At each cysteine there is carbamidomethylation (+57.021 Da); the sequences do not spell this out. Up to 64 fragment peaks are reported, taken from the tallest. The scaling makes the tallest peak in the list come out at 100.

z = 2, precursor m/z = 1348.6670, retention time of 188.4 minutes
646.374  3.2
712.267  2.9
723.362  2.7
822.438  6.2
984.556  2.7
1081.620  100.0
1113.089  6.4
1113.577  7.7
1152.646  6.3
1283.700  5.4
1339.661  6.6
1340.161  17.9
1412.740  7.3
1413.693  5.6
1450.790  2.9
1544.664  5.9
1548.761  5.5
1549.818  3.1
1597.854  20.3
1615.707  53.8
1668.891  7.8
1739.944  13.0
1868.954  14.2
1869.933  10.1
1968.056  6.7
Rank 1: ANNGDAWVEAAGKEMAPPQISAEVLK
P(correct): 0.90
Could also be: n/a
Mods: none; Chemical formula: C117H186N32O39S; Precursor mass error: -3.0 ppm; Share of listed intensity explained: 86%; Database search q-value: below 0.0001; Protein match: Chaperone protein DnaK (dnaK, Q88DU2); Protein positions: 96-121; Organism: Pseudomonas putida; Precursor neutral mass: 2695.319 Da
Fragment assignments: [(646.374, "y6"), (712.267, "b7-NH3"), (984.556, "y9"), (1081.620, "y10"), (1113.089, "y21 2+"), (1152.646, "y11"), (1283.700, "y12"), (1339.661, "prec-H2O 2+"), (1340.161, "prec-NH3 2+"), (1412.740, "y13"), (1544.664, "b15"), (1597.854, "y15"), (1615.707, "b16"), (1668.891, "y16"), (1739.944, "y17"), (1868.954, "y18"), (1968.056, "y19")]

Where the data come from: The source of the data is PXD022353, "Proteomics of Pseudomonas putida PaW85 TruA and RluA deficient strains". This sample is of Pseudomonas putida KT2440 origin. Sample conditions: strain: PaW85 (KT2440 isogenic); material: whole cells; genotype: rluA deletion; medium: M9 glucose + casamino acids; time: mid-log phase. The protein sample was treated with trypsin for digestion. For these measurements the instrument was LTQ Orbitrap XL.